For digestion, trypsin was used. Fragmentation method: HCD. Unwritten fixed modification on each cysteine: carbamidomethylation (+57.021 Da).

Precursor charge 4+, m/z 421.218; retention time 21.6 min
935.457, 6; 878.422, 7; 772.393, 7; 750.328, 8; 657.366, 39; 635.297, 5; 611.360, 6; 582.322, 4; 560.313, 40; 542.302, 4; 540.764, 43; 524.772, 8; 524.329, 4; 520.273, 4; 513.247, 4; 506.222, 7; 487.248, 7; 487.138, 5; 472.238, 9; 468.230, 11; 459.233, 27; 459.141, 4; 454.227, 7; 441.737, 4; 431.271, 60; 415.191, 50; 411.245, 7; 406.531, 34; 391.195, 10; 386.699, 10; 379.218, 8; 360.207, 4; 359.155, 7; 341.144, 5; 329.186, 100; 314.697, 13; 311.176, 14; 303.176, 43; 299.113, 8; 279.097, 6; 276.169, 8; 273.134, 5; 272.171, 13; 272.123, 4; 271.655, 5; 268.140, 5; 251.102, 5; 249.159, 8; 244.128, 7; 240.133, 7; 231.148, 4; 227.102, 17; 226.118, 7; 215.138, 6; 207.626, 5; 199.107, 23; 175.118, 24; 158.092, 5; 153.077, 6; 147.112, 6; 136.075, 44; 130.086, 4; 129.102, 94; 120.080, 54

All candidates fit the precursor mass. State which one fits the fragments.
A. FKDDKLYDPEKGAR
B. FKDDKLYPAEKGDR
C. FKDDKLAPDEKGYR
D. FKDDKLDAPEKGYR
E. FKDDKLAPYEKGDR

Option A.

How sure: confident, 99%
Explained peaks: 120.080 (immonium F), 136.075 (immonium Y), 158.092 (y1-17), 175.118 (y1), 199.107 (int PE-28), 207.626 (y4-17^2), 227.102 (int PE), 244.128 (int KD), 251.102 (int YD-28), 271.655 (y5-18^2), 276.169 (b2), 279.097 (int YD), 303.176 (y3), 329.186 (y6^2), 359.155 (int KDD), 386.699 (y7^2), 391.195 (b3), 431.271 (y4), 468.230 (y8^2), 472.238 (int DDKL), 487.248 (int KDDK), 506.222 (b4), 513.247 (b8^2), 520.273 (int DKLY), 524.772 (y9^2), 542.302 (y5-18), 560.313 (y5), 657.366 (y6), 772.393 (y7), 935.457 (y8)